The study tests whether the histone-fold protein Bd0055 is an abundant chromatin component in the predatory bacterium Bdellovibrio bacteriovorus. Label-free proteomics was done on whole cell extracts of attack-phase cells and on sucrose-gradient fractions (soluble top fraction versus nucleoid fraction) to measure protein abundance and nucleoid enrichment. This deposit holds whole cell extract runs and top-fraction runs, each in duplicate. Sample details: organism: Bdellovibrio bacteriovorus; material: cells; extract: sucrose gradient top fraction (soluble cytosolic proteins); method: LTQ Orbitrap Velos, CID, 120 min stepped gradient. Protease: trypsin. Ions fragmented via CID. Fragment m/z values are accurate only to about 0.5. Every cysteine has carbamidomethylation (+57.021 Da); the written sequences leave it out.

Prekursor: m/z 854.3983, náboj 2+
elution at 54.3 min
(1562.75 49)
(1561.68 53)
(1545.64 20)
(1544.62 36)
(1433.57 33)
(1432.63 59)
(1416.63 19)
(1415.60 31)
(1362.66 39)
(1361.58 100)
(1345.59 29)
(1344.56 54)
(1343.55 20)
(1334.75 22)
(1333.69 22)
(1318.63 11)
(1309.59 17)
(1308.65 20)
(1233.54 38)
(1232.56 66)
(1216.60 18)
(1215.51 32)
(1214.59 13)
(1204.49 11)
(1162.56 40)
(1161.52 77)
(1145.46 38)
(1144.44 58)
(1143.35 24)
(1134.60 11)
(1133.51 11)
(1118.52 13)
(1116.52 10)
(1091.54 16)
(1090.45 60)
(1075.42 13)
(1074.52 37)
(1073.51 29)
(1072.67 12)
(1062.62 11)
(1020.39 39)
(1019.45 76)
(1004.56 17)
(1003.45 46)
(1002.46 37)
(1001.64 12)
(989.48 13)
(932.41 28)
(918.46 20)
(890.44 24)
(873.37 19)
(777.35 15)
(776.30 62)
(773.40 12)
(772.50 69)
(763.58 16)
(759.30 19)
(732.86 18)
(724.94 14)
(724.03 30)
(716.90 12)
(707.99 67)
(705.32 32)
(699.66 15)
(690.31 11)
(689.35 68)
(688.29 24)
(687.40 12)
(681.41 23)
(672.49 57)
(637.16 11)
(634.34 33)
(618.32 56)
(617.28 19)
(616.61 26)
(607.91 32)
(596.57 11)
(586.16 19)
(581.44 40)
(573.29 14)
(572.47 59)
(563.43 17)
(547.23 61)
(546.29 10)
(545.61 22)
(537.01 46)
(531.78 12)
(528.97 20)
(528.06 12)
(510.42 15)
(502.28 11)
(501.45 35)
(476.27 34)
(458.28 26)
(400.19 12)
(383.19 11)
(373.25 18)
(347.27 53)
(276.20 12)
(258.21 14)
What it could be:
* QDRYAAANEAAAEAEK: 0.99
Bonds covered: 13 of 15
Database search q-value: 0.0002
From protein: Polyribonucleotide nucleotidyltransferase (pnp, Q6MMS2)
Observed mass: 1706.782 Da
Annotation:
276.20: y2
347.27: y3
383.19: b3-NH3
400.19: b3
476.27: y4
510.42: b9^2
546.29: b4-NH3
547.23: y5
581.44: b11^2
617.28: b5-NH3
618.32: y6
634.34: b5
681.41: b13^2
687.40: b6-H2O
688.29: b6-NH3
689.35: y7
690.31: y7 M+1
705.32: b6
732.86: y14^2
759.30: b7-NH3
776.30: b7
777.35: b7 M+1
873.37: b8-NH3
890.44: b8
932.41: y9
1003.45: y10
1004.56: y10 M+1
1019.45: b9
1020.39: b9 M+1
1073.51: b10-NH3
1074.52: y11
1075.42: y11 M+1
1090.45: b10
1091.54: b10 M+1
1133.51: a11
1161.52: b11
1162.56: b11 M+1
1214.59: b12-H2O
1232.56: b12
1233.54: b12 M+1
1308.65: y13
1309.59: y13 M+1
1343.55: b13-H2O
1361.58: b13
1362.66: b13 M+1
1432.63: b14
1433.57: b14 M+1
1561.68: b15
1562.75: b15 M+1